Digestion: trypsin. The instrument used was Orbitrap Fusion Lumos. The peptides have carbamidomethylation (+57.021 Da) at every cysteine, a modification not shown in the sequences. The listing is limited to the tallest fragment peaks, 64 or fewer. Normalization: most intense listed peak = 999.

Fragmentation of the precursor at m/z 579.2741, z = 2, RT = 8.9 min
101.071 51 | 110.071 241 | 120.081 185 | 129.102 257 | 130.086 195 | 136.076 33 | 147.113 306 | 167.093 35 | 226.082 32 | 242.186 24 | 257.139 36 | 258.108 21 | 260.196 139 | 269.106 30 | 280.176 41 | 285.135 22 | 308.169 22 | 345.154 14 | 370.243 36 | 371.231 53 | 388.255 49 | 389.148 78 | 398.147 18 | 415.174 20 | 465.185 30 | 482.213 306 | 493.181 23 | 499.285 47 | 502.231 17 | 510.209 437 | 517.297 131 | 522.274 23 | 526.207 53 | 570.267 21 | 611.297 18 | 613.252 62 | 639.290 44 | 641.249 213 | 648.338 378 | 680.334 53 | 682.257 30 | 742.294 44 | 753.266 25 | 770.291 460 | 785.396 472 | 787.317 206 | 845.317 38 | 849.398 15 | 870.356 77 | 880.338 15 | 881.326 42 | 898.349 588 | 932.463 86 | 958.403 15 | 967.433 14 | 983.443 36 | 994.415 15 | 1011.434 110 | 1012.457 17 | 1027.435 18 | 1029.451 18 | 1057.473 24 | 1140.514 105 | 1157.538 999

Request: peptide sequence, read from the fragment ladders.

The precursor at m/z 579.2741, charge 2+, has a neutral mass of 1156.534 Da.

The y ions, taken from the C-terminus, build up from water plus a proton (19.018):
y1 147.113: +128.095 = K
y2 260.196: +113.083 = L/I
y3 388.255: +128.059 = Q
y4 517.297: +129.042 = E
y5 648.338: +131.041 = M
y6 785.396: +137.058 = H
y7 932.463: +147.067 = F
Interval from the last y ion to the full peptide (MH+): 225.08 = an unresolved gap

From a start of one proton (1.007), the b ions read from the N-terminal end:
b ion 226.082: +225.075 = an unresolved gap
b ion 510.209: +284.127 = a gap consistent with F + H
b ion 641.249: +131.040 = M
b ion 770.291: +129.042 = E
b ion 898.349: +128.058 = Q
b ion 1011.434: +113.085 = L/I
Remainder from the last b ion to MH+ minus water: 128.10 = K

What the steps support is [225.075 Da]FHMEQLK; they leave the rest open. L is written for L/I.

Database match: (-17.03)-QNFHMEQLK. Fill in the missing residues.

- (-17.03)-QN: calculated 225.075, observed 225.075
Peptide mass: 1156.534 Da (calculated).

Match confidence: 0.99
Peaks accounted for:
147.11	y1
260.20	y2
388.26	y3
517.30	y4
648.34	y5
785.40	y6
932.46	y7
226.08	b2
510.21	b4
641.25	b5
770.29	b6
898.35	b7
1011.43	b8
129.10	y1-H2O
130.09	y1-NH3
242.19	y2-H2O
370.24	y3-H2O
371.23	y3-NH3
499.29	y4-H2O
493.18	b4-NH3
753.27	b6-NH3
880.34	b7-H2O
881.33	b7-NH3
994.42	b8-NH3
345.15	a3
482.21	a4
613.25	a5
742.29	a6
870.36	a7
983.44	a8
570.27	precursor-H2O(2+)
1157.54	precursor
257.14	internal FH-CO
258.11	internal EQ
269.11	internal HM
285.14	internal FH
389.15	internal MEQ
398.15	internal HME
502.23	internal MEQL
526.21	internal HMEQ
101.07	imm. Q
110.07	imm. H
120.08	imm. F